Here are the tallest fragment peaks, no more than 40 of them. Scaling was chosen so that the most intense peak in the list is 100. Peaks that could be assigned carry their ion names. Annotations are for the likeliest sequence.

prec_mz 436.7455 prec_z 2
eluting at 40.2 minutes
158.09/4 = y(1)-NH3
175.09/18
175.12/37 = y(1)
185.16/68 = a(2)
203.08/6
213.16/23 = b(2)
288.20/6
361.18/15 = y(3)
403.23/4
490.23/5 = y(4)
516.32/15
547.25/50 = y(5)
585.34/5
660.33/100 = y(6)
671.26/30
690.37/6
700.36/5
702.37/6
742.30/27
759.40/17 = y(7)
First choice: IVIGEGER [0.99]
PTMs: none; Theoretical neutral mass: 871.4763 Da; Precursor mass error: +0.1 ppm; Intensity explained: 71%; Cleavages seen: 6 of 7; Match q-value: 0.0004; Measured neutral mass: 871.476 Da

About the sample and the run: Sample conditions: organism: Synechococcus sp; material: cells; medium: Aquil synthetic seawater. Proteins were cut into peptides with trypsin. The measurements were made on Q Exactive.